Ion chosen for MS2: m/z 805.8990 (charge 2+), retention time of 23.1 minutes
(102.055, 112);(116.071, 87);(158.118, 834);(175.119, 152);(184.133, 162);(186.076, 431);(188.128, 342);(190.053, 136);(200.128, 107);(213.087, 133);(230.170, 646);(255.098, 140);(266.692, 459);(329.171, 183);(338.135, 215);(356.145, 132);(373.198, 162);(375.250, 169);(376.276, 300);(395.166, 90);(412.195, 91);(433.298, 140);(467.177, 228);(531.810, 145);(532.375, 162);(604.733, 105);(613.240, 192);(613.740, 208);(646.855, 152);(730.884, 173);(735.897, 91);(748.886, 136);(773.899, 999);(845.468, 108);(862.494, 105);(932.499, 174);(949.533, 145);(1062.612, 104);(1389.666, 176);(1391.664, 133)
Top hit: [Acetyl]-M[Oxidation]ETELSSQDRK[TMT6plex], probability 99%
Modifications: acetylation on the N-terminus, oxidation on M1 and a TMT 6/10/11-plex tag on K11 | Monoisotopic mass: 1609.7820 Da | Mass error: +0.9 ppm | Share of listed intensity explained: 41% | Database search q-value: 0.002 | Protein: Autophagy-related protein 13 (Atg13, Q91YI1) | Residues: 1-11 | Taxon: Mus musculus | Precursor neutral mass: 1609.783 Da | Residues whose order the peaks leave open: T3-E4, S7-D9
Assignments:
(102.055, 112) [immonium E];(116.071, 87) [?];(158.118, 834) [?];(175.119, 152) [?];(184.133, 162) [?];(186.076, 431) [?];(188.128, 342) [?];(190.053, 136) [b1];(200.128, 107) [?];(213.087, 133) [?];(230.170, 646) [intact tag];(255.098, 140) [b2-CH4SO];(266.692, 459) [?];(329.171, 183) [?];(338.135, 215) [?];(356.145, 132) [b3-CH4SO];(373.198, 162) [?];(375.250, 169) [?];(376.276, 300) [y1];(395.166, 90) [?];(412.195, 91) [?];(433.298, 140) [?];(467.177, 228) [?];(531.810, 145) [y7²⁺];(532.375, 162) [y2];(604.733, 105) [?];(613.240, 192) [?];(613.740, 208) [?];(646.855, 152) [y9²⁺];(730.884, 173) [?];(735.897, 91) [?];(748.886, 136) [?];(773.899, 999) [precursor-CH4SO²⁺];(845.468, 108) [y5-NH3];(862.494, 105) [y5];(932.499, 174) [y6-NH3];(949.533, 145) [y6];(1062.612, 104) [y7];(1389.666, 176) [?];(1391.664, 133) [?]

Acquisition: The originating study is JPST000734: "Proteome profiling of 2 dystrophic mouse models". The sample derives from Mus musculus. Experimental condition: strain: C57BL/6 background; material: tibialis anterior muscle; health: mixed: healthy and Duchenne muscular dystrophy models; multiplexed genotypes: wild type, mdx, mdx52 (3 mice each); fraction: IEF fraction 22. Protease for the digest: trypsin. Instrument = Q Exactive; fragmentation = HCD.